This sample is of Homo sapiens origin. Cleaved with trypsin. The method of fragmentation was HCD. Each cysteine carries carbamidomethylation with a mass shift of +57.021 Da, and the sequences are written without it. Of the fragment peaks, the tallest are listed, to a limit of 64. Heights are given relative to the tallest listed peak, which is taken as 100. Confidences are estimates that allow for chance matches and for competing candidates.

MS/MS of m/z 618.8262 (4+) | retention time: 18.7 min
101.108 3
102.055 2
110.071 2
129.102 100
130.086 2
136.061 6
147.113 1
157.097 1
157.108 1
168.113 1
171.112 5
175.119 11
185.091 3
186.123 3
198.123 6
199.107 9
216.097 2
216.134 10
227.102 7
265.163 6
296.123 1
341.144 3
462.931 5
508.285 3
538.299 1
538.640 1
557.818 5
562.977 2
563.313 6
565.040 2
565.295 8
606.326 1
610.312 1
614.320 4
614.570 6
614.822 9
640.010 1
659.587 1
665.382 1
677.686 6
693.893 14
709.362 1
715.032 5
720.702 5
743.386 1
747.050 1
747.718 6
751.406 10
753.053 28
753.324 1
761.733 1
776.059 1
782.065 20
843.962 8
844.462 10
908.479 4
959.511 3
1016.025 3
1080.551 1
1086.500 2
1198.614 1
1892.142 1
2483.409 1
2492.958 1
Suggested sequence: KSPENTEGKDGSKVTKQEPTRR (confident, 99%)
Elemental formula: C101H174N34O38
Theoretical neutral mass: 2471.2728 Da
Mass error: +1.2 ppm
Explained intensity: 57%
Bond coverage: 13 of 21
Protein: High mobility group nucleosome-binding domain-containing protein 3 (HMGN3, Q15651)
Location: 5-26
Measured neutral mass: 2471.276 Da
Stretches of unproven order: N5-T6, G8-K9, S12-K13, T15-E18, P19-R21
Explained peaks: y1 (175.12) | y4²⁺ (265.16) | y8²⁺ (508.29) | y9²⁺ (557.82) | y11²⁺ (665.38) | y12²⁺ (693.89) | y12³⁺ (462.93) | y13²⁺ (751.41) | y15²⁺ (843.96) | y15³⁺ (562.98) | y16²⁺ (908.48) | y18²⁺ (1016.03) | y18³⁺ (677.69) | y19²⁺ (1080.55) | y19³⁺ (720.70) | y20³⁺ (753.05) | y20⁴⁺ (565.04) | y21³⁺ (782.07) | b2 (216.13) | b3²⁺ (157.10) | b10 (1086.50) | y1-H2O (157.11) | b2-H2O (198.12) | b2-NH3 (199.11) | a1 (101.11) | precursor-H2O⁴⁺ (614.32) | precursor-NH3⁴⁺ (614.57) | int(SP) (185.09) | int(GK) (186.12) | int(NT) (216.10) | int(PE) (227.10) | int(PEN) (341.14) | Imm-E (102.06) | precursor-NH3⁴⁺ 13C (614.82) | y15²⁺ 13C (844.46)